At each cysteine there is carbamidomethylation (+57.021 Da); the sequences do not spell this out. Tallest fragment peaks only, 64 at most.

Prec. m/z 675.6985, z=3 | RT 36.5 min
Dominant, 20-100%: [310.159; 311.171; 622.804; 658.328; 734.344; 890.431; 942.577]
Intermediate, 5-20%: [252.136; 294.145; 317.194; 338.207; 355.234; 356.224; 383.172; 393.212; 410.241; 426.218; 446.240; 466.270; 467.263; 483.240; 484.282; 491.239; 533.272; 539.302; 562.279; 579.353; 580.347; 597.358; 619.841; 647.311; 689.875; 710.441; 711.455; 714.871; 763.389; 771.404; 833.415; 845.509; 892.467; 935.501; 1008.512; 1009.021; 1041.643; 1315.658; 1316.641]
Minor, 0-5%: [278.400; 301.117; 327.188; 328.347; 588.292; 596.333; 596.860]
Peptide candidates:
1. EILQLIAK(bio)GVSNSEAAR (prob. 0.90)
PTMs: biotinylation on K8
Molecular formula: C87H149N25O28S
Intensity explained: 52%
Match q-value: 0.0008
Observed mass: 2024.074 Da
Residues whose order the peaks leave open: E1-L3, A15-R17
What each peak is: 317.194 y3; 338.207 b3-H2O; 355.234 ILQ internal; 356.224 b3; 426.218 AK(bio) internal; 446.240 y4; 466.270 b4-H2O; 483.240 AK(bio)G internal; 484.282 b4; 533.272 y5; 539.302 IAK(bio) internal; 579.353 b5-H2O; 597.358 b5; 622.804 y10++; 647.311 y6; 658.328 y11++; 710.441 b6; 714.871 y12++; 734.344 y7; 771.404 y13++; 833.415 y8; 890.431 y9; 1315.658 y11

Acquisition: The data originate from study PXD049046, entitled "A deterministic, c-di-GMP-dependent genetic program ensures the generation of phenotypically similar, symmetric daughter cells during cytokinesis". The biological material was derived from Myxococcus xanthus. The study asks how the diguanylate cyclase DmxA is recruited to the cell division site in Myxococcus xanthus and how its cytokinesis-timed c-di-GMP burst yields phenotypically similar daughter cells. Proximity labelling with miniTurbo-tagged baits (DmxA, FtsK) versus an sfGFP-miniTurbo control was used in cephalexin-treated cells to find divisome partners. Recorded for this sample: material: cells; treatment: biotin 100 µM and cephalexin 35 µg/ml; time: 4 h; medium: 1% CTT liquid medium; extract: streptavidin enrichment of biotinylated proteins, on-bead tryptic digest. The proteins underwent trypsin digestion. Peptides were fragmented with HCD and the spectra were recorded on Orbitrap Exploris 480.